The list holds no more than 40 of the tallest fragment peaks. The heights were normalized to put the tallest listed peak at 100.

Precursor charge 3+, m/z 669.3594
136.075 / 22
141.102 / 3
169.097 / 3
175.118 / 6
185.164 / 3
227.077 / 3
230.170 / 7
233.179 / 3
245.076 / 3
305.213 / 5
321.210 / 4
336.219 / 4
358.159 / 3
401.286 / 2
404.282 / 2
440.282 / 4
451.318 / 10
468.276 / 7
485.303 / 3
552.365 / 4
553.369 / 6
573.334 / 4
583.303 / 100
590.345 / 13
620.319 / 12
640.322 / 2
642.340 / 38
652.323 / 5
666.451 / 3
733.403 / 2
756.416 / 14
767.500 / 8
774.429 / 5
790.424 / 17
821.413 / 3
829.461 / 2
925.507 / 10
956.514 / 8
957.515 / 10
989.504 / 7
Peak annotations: 175.12 y1 +R; 401.29 y3 +II; 573.33 y5 +GD; 821.41 y7 +TM(ox); 989.50 y9 +PA; 620.32 b3 +(tmtpro)-EAD; 733.40 b4 +L; 790.42 b5 +G; 925.51 y9-CH4SO; 305.21 whole tag
Match: (tmtpro)-EADLGLNPATM(ox)GDIIR
Chance of being right: 90%
Modifications: a TMTpro tag on the N-terminus and oxidation on M11 | Elemental formula: C79[13C]7H145N21[15N]2O29S | Intensity explained: 19% | Precursor neutral mass: 2005.056 Da | Stretches of unproven order: E1-D3, L6-N7, P8-A9, T10-M11, G12-D13

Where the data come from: The protease used was trypsin. Which instrument? Orbitrap Exploris 480. Note that fragments of known charge are reported as if singly charged.